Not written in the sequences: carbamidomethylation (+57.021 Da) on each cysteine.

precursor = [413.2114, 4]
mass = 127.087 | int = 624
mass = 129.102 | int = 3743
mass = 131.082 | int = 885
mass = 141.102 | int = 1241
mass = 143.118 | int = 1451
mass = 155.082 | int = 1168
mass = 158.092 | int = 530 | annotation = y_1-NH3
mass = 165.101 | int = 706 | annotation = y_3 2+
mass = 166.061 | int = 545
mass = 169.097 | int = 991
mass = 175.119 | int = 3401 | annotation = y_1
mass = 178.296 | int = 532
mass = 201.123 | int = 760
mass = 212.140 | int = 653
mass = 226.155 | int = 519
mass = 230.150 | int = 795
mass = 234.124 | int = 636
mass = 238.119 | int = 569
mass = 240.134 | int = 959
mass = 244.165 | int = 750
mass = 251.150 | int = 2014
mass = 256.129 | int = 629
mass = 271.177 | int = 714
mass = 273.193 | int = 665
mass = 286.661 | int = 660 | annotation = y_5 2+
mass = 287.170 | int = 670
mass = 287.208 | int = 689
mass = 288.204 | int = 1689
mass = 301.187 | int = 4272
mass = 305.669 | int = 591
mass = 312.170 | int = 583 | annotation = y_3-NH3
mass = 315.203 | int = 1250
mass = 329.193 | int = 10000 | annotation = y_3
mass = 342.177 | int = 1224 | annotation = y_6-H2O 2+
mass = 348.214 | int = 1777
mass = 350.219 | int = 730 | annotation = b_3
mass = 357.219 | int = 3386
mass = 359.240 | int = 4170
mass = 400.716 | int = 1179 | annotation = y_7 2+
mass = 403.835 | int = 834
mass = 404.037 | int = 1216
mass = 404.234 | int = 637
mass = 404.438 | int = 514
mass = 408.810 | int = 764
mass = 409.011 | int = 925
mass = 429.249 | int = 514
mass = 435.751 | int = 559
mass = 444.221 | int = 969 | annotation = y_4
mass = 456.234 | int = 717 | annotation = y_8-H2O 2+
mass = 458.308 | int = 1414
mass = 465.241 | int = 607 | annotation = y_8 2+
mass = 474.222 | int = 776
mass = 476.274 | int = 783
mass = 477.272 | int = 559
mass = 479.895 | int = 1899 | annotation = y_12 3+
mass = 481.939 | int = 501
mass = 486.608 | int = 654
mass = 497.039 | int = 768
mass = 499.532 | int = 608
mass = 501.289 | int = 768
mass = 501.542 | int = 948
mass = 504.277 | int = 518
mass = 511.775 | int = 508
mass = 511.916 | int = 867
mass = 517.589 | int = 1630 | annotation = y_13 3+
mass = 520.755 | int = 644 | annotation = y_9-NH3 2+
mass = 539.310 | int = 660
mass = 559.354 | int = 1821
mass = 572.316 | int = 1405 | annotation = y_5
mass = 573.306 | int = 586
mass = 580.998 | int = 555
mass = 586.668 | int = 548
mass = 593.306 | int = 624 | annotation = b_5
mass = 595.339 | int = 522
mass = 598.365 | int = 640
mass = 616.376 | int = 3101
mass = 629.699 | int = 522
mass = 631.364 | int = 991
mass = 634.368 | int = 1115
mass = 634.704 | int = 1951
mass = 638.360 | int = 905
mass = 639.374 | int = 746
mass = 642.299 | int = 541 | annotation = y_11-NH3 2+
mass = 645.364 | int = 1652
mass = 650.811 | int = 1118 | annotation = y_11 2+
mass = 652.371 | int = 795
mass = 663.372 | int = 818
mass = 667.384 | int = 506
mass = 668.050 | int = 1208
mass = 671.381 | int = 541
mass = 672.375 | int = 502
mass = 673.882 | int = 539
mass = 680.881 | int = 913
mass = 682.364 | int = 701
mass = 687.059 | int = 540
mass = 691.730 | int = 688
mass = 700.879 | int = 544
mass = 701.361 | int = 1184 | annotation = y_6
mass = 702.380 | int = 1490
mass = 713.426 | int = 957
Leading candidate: VLHNEQEVEKDPGR
P(correct): 99%
Molecular formula: C69H112N22O25 | Calculated mass: 1648.8169 Da | Share of listed intensity explained: 27% | Bond coverage: 11 of 13 | Protein match: DNA ligase 3 (Lig3, P97386)

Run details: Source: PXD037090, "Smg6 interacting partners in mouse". Source organism: Mus musculus. Recorded for this sample: material: chromatoid body from testis; genotype: control (Smg6 floxed, Ngn3-Cre negative); extract: DDX4 immunoprecipitation (chromatoid body isolation). The protease used was trypsin. Setup: LTQ Orbitrap Elite, HCD.